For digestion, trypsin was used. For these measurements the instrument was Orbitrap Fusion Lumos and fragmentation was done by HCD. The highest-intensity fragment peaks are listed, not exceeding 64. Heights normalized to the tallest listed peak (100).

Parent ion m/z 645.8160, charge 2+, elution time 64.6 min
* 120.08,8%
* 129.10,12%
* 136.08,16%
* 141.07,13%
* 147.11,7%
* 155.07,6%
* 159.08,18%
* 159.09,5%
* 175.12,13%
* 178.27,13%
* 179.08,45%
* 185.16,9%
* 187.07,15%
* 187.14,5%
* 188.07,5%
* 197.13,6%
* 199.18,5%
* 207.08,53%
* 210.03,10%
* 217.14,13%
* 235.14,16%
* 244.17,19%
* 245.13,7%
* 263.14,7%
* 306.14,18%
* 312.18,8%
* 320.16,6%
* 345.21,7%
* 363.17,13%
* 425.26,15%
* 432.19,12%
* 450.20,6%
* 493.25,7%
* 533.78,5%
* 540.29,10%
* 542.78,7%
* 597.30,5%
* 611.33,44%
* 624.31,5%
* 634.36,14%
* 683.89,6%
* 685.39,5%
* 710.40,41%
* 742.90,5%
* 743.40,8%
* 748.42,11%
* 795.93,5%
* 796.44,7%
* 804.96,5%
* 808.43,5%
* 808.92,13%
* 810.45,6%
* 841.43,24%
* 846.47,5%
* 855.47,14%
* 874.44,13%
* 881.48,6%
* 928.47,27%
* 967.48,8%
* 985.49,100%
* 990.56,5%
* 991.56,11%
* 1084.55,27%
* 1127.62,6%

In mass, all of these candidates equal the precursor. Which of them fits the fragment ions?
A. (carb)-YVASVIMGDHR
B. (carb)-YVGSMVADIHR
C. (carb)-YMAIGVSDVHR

Answer: B

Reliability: 90%
Peak labels:
- y9, 985.49
- b1, 207.08
- a1, 179.08
- y5, 611.33
- y6, 710.40
- y10, 1084.55
- y8, 928.47
- y7, 841.43
- int AD-CO, 159.08
- b2, 306.14
- immonium Y, 136.08
- int AD, 187.07
- y3, 425.26
- b3, 363.17
- y1, 175.12
- b4-H2O, 432.19
- y4, 540.29
- y9-H2O, 967.48
- y2, 312.18
- y10++, 542.78
- y9++, 493.25
- b4, 450.20
- y10-H2O++, 533.78